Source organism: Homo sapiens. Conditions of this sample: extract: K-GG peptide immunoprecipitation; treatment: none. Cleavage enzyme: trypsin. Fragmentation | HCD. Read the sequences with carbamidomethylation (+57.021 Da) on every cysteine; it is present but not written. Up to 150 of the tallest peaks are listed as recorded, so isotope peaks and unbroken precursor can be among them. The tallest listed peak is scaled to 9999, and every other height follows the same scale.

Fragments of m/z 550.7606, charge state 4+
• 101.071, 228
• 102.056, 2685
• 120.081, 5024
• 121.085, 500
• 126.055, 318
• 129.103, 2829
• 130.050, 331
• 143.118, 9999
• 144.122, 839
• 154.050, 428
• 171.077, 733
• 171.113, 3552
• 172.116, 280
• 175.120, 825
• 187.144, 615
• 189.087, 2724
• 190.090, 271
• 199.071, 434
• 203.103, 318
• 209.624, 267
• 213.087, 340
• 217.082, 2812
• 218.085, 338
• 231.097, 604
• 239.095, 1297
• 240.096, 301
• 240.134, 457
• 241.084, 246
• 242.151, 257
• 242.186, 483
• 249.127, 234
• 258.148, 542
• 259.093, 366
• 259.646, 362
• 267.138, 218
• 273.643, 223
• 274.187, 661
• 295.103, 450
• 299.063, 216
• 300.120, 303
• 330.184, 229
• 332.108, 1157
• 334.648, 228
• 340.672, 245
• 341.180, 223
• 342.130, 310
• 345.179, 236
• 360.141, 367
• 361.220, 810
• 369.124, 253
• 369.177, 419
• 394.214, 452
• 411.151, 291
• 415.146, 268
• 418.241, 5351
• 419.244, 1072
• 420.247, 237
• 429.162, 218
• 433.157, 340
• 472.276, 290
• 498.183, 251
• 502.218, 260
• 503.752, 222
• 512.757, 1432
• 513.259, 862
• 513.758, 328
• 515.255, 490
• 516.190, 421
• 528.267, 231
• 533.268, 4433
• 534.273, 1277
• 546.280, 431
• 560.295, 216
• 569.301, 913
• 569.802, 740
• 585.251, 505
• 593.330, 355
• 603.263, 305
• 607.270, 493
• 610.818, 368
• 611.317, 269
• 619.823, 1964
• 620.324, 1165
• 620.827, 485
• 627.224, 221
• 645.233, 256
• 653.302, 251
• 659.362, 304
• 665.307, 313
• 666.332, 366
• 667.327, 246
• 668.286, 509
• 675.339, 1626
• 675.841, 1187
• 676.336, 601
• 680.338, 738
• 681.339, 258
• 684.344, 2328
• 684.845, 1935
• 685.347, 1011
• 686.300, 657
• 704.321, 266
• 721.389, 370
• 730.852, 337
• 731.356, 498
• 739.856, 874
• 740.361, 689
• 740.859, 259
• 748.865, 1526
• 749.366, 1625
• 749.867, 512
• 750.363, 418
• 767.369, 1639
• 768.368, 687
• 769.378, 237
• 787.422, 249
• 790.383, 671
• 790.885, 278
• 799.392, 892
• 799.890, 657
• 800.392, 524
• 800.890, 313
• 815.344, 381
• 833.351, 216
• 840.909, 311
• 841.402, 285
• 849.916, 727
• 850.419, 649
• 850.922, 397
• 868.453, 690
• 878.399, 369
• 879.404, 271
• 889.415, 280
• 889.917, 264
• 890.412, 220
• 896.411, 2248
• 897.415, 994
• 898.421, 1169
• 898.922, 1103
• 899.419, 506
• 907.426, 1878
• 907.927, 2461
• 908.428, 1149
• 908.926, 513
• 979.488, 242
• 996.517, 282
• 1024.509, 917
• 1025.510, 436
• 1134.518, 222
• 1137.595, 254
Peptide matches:
  GLSEDTTEETLKESFDGSVR, probability 99%
Monoisotopic mass: 2199.0179 Da | Precursor error: -2.1 ppm | Explained intensity: 82% | Protein's organism: Homo sapiens | Precursor neutral mass: 2199.013 Da | Residues the ladder does not order: G1-L2
Peaks accounted for: a(2) = 143.118; y(4) = 418.241; imm(F) = 120.081; y(5) = 533.268; b(2) = 171.113; internal SE = 217.082; internal SE-28 = 189.087; imm(E) = 102.056; y(16)(2+) 13C = 907.927; y(12)(2+) = 684.344; y(8) = 896.411; y(11)(2+) = 619.823; y(12)(2+) 13C = 684.845; y(16)(2+) = 907.426; y(7) = 767.369; y(12)-18(2+) = 675.339; y(7)-18 = 749.366; y(13)(2+) = 748.865; y(9)(2+) = 512.757; y(5) 13C = 534.273; y(12)-18(2+) 13C = 675.841; y(16)-18(2+) = 898.421; y(11)(2+) 13C = 620.324; internal SED = 332.108; y(16)(2+) 13C2 = 908.428; y(16)-18(2+) 13C = 898.922; y(4) 13C = 419.244; y(12)(2+) 13C2 = 685.347; y(8) 13C = 897.415; y(9) = 1024.509; y(10)(2+) = 569.301; y(14)(2+) = 799.392; y(13)-18(2+) = 739.856; y(9)(2+) 13C = 513.259; a(2) 13C = 144.122; y(1) = 175.120; y(3) = 361.220; y(10)(2+) 13C = 569.802; y(6) = 680.338; y(15)(2+) = 849.916; y(13)-18(2+) 13C = 740.361; y(7) 13C = 768.368; y(14)-18(2+) = 790.383; y(2) = 274.187; b(7)-18 = 686.300; y(14)(2+) 13C = 799.890; y(15)(2+) 13C = 850.419; internal TE = 231.097; b(3) = 258.148; y(14)(2+) 13C2 = 800.392; y(16)(2+) 13C3 = 908.926; y(16)-18(2+) 13C2 = 899.419; b(6)-18 = 585.251; imm(F) 13C = 121.085; y(5)-18 = 515.255; y(11)(2+) 13C2 = 620.827; internal LK = 242.186; b(3)-18 = 240.134; y(9) 13C = 1025.510; internal SE-18 = 199.071; b(4)-18 = 369.177; y(7)-18 13C = 750.363; y(15)(2+) 13C2 = 850.922; b(8)-18 = 815.344; y(8)-18 = 878.399; y(11)-18(2+) = 610.818; internal TEE = 360.141; internal EE = 259.093; internal TE-18 = 213.087; internal SEDT = 433.157; internal SE 13C = 218.085; y(9)(2+) 13C2 = 513.758; internal TT = 203.103; y(14)(2+) 13C3 = 800.890; y(15)-18(2+) = 840.909; internal TEE-18 = 342.130; b(6) = 603.263; internal ETLK = 472.276; b(2) 13C = 172.116; y(14)-18(2+) 13C = 790.885; internal SE-28 13C = 190.090; y(8)-18 13C = 879.404; y(11)-18(2+) 13C = 611.317; y(4)(2+) = 209.624; b(5) = 502.218; y(13)-18(2+) 13C2 = 740.859; y(6) 13C = 681.339; y(10) = 1137.595; internal EE-18 = 241.084; y(6)(2+) = 340.672; y(7) 13C2 = 769.378; y(4) 13C2 = 420.247; internal KES = 345.179; y(9)-18(2+) = 503.752; y(5)(2+) = 267.138; b(8) = 833.351; y(10)-18(2+) = 560.295